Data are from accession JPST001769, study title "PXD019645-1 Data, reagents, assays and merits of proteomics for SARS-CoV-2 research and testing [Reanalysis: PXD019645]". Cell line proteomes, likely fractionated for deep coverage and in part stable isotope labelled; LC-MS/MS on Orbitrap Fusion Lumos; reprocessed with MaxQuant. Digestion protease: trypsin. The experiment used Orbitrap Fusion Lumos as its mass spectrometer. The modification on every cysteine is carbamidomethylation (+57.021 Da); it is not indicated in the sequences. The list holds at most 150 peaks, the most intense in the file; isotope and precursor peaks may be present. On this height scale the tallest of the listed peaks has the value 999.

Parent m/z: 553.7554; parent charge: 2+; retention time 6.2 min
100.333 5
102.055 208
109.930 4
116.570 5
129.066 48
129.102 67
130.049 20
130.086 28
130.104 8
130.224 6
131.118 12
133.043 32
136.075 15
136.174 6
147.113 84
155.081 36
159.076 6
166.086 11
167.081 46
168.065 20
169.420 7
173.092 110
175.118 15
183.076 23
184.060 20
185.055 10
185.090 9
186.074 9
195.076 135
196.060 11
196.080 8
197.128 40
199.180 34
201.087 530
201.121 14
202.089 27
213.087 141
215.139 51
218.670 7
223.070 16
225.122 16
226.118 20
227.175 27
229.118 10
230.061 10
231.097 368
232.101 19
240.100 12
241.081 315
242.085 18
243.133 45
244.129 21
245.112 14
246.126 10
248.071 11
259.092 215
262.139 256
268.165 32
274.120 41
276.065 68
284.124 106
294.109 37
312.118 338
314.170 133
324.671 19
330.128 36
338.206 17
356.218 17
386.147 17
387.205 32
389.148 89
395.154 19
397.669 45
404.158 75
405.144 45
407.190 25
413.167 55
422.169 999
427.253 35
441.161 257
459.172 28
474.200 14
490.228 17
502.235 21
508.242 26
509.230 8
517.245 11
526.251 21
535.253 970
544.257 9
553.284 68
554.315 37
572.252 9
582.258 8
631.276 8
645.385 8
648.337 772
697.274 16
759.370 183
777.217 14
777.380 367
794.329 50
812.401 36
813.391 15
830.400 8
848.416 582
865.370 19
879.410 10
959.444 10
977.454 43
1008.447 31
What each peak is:
ion	m/z
y(1)	147.11
y(2)	262.14
y(3)	422.17
y(4)	535.25
y(5)	648.34
y(5)^2	324.67
y(6)	777.38
y(7)	848.42
y(8)	977.45
b(2)	259.09
b(3)	330.13
b(4)	459.17
b(5)	572.25
y(1)-H2O	129.10
y(1)-NH3	130.09
y(2)-H2O	244.13
y(2)-NH3	245.11
y(3)-H2O	404.16
y(3)-NH3	405.14
y(4)-H2O	517.25
y(6)-H2O	759.37
y(7)-H2O	830.40
y(8)-H2O	959.44
b(2)-H2O	241.08
b(3)-H2O	312.12
b(4)-H2O	441.16
a(1)	102.06
a(2)	231.10
a(5)	544.26
internal EA-CO	173.09
internal EA-H2O	183.08
internal II-CO	199.18
internal EA	201.09
internal EI-CO	215.14
internal EI-H2O	225.12
internal II	227.18
internal EI	243.13
internal IC-CO	246.13
internal CD-CO	248.07
internal IC	274.12
internal CD	276.07
internal AEI	314.17
internal EII-H2O	338.21
internal EII	356.22
internal IIC	387.21
internal ICD	389.15
internal AEII	427.25
internal IICD	502.24
immonium C(cam)	133.04
y(1)-H2O+i	130.10
internal EA+i	202.09
a(2)+i	232.10
b(2)-H2O+i	242.09
Best match: EEAEIICDK 0.99
PTMs: only the fixed ones; Molecular formula: C45H75N11O19S; Theoretical neutral mass: 1105.4961 Da; Share of listed intensity explained: 84%; Order not shown by the fragments: none